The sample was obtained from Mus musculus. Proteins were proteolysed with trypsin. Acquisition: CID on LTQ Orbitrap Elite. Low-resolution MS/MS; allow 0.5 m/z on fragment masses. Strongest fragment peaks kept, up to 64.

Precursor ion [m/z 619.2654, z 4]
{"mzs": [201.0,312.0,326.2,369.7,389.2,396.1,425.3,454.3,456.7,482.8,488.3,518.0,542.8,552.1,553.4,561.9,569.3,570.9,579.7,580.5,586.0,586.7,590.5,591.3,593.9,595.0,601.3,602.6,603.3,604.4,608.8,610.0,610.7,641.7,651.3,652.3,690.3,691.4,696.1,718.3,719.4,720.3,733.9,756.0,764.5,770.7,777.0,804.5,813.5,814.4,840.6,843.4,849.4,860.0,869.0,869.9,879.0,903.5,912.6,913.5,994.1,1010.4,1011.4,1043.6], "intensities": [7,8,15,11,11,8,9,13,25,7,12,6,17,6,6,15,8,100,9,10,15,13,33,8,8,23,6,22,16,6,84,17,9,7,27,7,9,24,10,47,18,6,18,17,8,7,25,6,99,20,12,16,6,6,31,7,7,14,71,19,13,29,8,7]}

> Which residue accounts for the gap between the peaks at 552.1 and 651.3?
The observed gap, 99.2, agrees with the residue mass of valine (V), 99.1.

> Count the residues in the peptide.
21 residues.

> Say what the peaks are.
389.2 [y3]; 488.3 [y4]; 603.3 [y5]; 718.3 [y6]; 849.4 [y7]; 482.8 [y8++]; 840.6 [y14++]; 869.0 [y15++]; 579.7 [y15+++]; 912.6 [y16++]; 608.8 [y16+++]; 552.1 [b4]; 651.3 [b5]; 326.2 [b5++]; 369.7 [b6++]; 691.4 [b12++]; 756.0 [b13++]; 813.5 [b14++]; 879.0 [b15++]; 994.1 [b17++]; 1043.6 [b18++]; 696.1 [b18+++]; 733.9 [b19+++]; 777.0 [b20+++]; 860.0 [y15-H2O++]; 903.5 [y16-H2O++]; 454.3 [b4-H3PO4]; 553.4 [b5-H3PO4]; 764.5 [b14-H3PO4++]; 804.5 [b14-H2O++]; 425.3 [y7++ or a3]; 542.8 [b14+++ or b10-H3PO4++]; 595.0 [p-H3PO4++++]; 604.4 [y5 isotope]; 652.3 [b5 isotope]; 719.4 [y6 isotope]

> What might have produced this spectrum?
1. RES(+79.97)VVSGDDRAEEDMDDVLEK - 99%

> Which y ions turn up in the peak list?
y3, y4, y5, y6, y7, y8, y14, y15 and y16.